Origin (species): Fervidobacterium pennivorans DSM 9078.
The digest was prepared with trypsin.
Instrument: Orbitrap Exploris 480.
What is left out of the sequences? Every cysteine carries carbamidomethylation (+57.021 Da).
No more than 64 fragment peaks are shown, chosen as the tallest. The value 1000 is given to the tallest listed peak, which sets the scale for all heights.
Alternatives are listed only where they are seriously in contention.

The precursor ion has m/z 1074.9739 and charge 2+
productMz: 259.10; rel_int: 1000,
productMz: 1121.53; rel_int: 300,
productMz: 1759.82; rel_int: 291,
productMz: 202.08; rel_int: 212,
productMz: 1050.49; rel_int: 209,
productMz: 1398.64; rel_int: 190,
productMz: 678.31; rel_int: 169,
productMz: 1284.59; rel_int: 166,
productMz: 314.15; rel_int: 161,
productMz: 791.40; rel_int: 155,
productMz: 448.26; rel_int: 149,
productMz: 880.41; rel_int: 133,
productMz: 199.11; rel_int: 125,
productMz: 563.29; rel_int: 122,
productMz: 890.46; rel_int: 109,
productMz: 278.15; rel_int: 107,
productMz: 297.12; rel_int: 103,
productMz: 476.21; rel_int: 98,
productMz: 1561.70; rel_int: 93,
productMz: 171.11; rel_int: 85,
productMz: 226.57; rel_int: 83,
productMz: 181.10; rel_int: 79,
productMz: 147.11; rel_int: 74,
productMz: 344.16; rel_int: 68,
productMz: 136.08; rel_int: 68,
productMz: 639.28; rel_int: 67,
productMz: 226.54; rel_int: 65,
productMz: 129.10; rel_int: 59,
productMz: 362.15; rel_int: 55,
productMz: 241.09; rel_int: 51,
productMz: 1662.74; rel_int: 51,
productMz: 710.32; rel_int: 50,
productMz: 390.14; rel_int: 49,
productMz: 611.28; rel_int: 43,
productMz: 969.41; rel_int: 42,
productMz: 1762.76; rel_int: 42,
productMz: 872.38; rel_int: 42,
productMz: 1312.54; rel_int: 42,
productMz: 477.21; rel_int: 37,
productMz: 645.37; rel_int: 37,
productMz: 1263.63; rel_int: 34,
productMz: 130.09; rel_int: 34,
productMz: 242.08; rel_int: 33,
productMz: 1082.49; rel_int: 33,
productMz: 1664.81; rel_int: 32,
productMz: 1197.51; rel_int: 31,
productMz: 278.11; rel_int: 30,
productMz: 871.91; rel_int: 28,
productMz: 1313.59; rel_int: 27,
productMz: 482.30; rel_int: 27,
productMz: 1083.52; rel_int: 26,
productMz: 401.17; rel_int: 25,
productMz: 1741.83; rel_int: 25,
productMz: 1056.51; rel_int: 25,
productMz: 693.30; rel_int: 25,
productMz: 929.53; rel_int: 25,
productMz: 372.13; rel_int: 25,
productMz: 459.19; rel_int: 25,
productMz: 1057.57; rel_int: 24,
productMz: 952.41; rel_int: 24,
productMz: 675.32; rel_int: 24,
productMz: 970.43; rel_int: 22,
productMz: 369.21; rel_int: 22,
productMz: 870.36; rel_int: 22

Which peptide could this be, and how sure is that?
SNGMPTYNYACVIDDGLMK - confident, 99%

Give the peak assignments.
129.10  y1-H2O
130.09  y1-NH3
136.08  Imm-Y
147.11  y1
171.11  int GL
181.10  int PT-H2O
199.11  int PT
202.08  b2
241.09  b3-H2O
242.08  b3-NH3
259.10  b3
278.11  int YN
278.15  y2
372.13  b4-H2O
390.14  b4
401.17  int IDDG
448.26  y4
476.21  int PTYN
563.29  y5
639.28  int PTYNY
678.31  y6
710.32  int PTYNYA
791.40  y7
880.41  y15^2
890.46  y8
1050.49  y9
1121.53  y10
1284.59  y11
1398.64  y12
1561.70  y13
1662.74  y14
1759.82  y15